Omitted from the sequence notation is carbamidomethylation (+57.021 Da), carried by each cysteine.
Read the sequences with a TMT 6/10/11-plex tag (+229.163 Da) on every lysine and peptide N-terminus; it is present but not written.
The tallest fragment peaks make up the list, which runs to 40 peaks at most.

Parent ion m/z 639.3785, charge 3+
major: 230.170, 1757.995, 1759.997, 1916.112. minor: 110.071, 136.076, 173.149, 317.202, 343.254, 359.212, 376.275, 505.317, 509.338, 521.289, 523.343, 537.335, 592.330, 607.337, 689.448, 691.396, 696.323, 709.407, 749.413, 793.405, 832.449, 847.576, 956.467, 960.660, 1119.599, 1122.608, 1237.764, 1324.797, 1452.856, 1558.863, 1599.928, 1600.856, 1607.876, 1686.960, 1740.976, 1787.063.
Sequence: SFGASGGYIGGKK, probability 99%
Mods: only the fixed ones | Calculated mass: 1915.1136 Da | Mass error: +0.0 ppm | Explained intensity: 59% | Source protein: Serine palmitoyltransferase 2 (SPTLC2, O15270) | Species: Homo sapiens | Neutral mass: 1915.114 Da
Marked peaks: {"376.28": "y(1) +K", "847.58": "y(4) +GGK", "960.66": "y(5) +I", "1237.76": "y(8) +GGY", "1324.80": "y(9) +S", "1452.86": "y(11) +GA", "1599.93": "y(12) +F", "317.20": "b(1) +S", "521.29": "b(3) +FG", "592.33": "b(4) +A", "793.41": "b(7) +SGG", "956.47": "b(8) +Y", "1916.11": "precursor", "136.08": "Y immonium", "230.17": "tag ion"}

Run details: The sample was prepared from Homo sapiens. Protein cleavage by trypsin. Data acquired on Q Exactive HF-X. Fragment m/z values are singly charged equivalents where a charge could be assigned, and as recorded otherwise.